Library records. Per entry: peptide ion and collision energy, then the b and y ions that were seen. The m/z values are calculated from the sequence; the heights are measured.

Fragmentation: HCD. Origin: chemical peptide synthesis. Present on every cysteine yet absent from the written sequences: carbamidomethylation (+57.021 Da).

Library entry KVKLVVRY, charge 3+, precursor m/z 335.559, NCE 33
182.081/5 "y1"
228.171/18 "b2"
338.182/22 "y2"
356.266/3 "b3"
389.253/7 "y6^2+"
437.251/100 "y3"
469.350/2 "b4"
536.319/61 "y4"
649.403/49 "y5"
777.498/6 "y6"

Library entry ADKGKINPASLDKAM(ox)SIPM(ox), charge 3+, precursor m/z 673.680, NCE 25
166.053/4 "y1"
263.106/100 "y2"
448.253/3 "b9^2+"
613.367/1 "b6"
727.410/3 "b7"
778.909/2 "b15^2+"
822.425/2 "b16^2+"
878.967/52 "b17^2+"
1124.533/1 "y10"

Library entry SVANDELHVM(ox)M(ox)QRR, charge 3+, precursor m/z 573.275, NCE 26
187.108/19 "b2"
258.145/3 "b3"
495.242/2 "y7^2+"
551.784/2 "y8^2+"
616.305/4 "y9^2+"
673.819/6 "y10^2+"
730.840/19 "y11^2+"
766.359/100 "y12^2+"
772.353/1 "b13^2+"

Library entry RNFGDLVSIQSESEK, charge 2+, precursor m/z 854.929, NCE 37
147.113/39 "y1"
271.151/5 "b2"
276.155/16 "y2"
363.187/57 "y3"
401.714/6 "b7^2+"
418.220/3 "b3"
445.230/8 "b8^2+"
475.241/6 "b4"
492.230/10 "y4"
579.262/37 "y5"
590.268/100 "b5"
609.317/3 "b11^2+"
703.352/42 "b6"
707.321/17 "y6"
802.421/57 "b7"
820.405/7 "y7"
889.453/60 "b8"
907.437/20 "y8"
1002.537/44 "b9"
1006.505/5 "y9"
1119.589/8 "y10"
1130.595/27 "b10"
1217.627/8 "b11"
1346.670/14 "b12"
1433.702/3 "b13"
1562.745/5 "b14"

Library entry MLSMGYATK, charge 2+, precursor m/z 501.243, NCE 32
147.113/6 "y1"
245.132/19 "b2"
248.160/11 "y2"
270.145/5 "y5^2+"
319.198/12 "y3"
332.164/5 "b3"
482.261/5 "y4"
539.282/20 "y5"
670.323/14 "y6"
757.355/100 "y7"
870.439/25 "y8"

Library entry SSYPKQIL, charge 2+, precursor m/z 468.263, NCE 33
132.102/75 "y1"
175.071/34 "b2"
245.186/11 "y2"
299.700/13 "y5^2+"
338.135/5 "b3"
373.245/15 "y3"
381.231/5 "y6^2+"
435.187/4 "b4"
501.340/22 "y4"
563.282/14 "b5"
598.392/100 "y5"
691.341/87 "b6"
761.456/18 "y6"
804.425/18 "b7"

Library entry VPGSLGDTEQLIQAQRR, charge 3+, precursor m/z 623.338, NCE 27
197.128/9 "b2"
506.804/3 "y8^2+"
621.849/19 "y10^2+"
679.363/6 "y11^2+"
707.873/50 "y12^2+"
764.416/22 "y13^2+"
807.932/25 "y14^2+"
836.442/100 "y15^2+"
884.969/34 "y16^2+"

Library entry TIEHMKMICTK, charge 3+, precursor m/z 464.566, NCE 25
147.113/2 "y1"
215.139/12 "b2"
248.160/2 "y2"
326.661/1 "y5^2+"
390.709/1 "y6^2+"
408.191/5 "y3"
436.212/1 "b7^2+"
456.229/4 "y7^2+"
481.241/2 "b4"
521.275/6 "y4"
524.759/15 "y8^2+"
589.280/100 "y9^2+"
645.822/24 "y10^2+"
652.316/8 "y5"
740.376/1 "b6"
780.411/4 "y6"
911.451/5 "y7"

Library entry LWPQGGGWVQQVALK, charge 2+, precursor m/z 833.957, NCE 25
300.171/4 "b2"
331.234/1 "y3"
684.375/100 "y13^2+"
686.420/1 "y6"
777.415/3 "y14^2+"
785.488/1 "y7"
1085.610/1 "y10"
1142.632/5 "y11"
1367.743/7 "y13"

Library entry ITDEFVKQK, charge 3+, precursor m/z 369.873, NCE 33
147.113/100 "y1"
215.139/8 "b2"
275.171/61 "y2"
325.205/6 "y5^2+"
403.266/91 "y3"
447.240/15 "y7^2+"
497.764/10 "y8^2+"
502.335/56 "y4"
649.403/49 "y5"
778.446/32 "y6"
893.473/16 "y7"

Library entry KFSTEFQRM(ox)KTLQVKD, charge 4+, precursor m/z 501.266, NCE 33
134.045/69 "y1"
262.140/100 "y2"
276.171/19 "b2"
301.679/6 "y5^2+"
361.208/50 "y3"
464.250/12 "b4"
470.590/12 "y11^3+"
489.267/50 "y4"
505.266/19 "b12^3+"
547.287/31 "y13^3+"
547.952/12 "b13^3+"
567.819/12 "y9^2+"
576.298/87 "y14^3+"
580.975/19 "b14^3+"
586.282/12 "b9^2+"
593.293/25 "b5"
602.351/44 "y5"
625.321/87 "y15^3+"
631.848/19 "y10^2+"
650.329/25 "b10^2+"
703.398/37 "y6"
705.382/31 "y11^2+"
740.361/6 "b6"
757.395/12 "b12^2+"
769.903/25 "y12^2+"
820.427/44 "y13^2+"
821.424/19 "b13^2+"
863.943/44 "y14^2+"